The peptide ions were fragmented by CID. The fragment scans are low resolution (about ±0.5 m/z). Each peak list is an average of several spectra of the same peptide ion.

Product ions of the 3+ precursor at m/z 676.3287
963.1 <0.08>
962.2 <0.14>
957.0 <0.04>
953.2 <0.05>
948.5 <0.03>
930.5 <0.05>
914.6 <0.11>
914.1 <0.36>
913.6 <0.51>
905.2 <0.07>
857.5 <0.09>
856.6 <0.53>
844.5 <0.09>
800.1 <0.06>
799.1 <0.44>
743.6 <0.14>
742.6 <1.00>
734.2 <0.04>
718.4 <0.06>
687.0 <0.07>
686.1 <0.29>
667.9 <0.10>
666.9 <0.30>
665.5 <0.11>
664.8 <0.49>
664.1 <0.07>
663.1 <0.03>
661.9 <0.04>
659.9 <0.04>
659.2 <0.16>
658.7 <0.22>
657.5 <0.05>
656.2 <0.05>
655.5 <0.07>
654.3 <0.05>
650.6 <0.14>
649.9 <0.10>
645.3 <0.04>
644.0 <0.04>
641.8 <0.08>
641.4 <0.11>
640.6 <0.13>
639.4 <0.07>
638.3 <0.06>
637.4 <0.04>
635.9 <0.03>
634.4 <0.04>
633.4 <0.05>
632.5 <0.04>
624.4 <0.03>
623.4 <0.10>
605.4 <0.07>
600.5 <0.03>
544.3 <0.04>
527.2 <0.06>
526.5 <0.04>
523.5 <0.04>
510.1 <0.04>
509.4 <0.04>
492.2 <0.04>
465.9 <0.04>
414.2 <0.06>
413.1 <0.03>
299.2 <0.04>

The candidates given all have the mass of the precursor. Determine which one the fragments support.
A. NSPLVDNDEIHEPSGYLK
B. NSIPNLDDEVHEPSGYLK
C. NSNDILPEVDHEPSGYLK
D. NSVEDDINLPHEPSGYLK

Answer: C

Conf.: secure
Peak identities: 413.1 (b4-H2O), 523.5 (y9(2+)), 544.3 (b5), 637.4 (y11(2+)), 686.1 (y12(2+)), 742.6 (y13(2+)), 799.1 (y14(2+)), 856.6 (y15(2+)), 913.6 (y16(2+)), 930.5 (y8), 957.0 (y17(2+))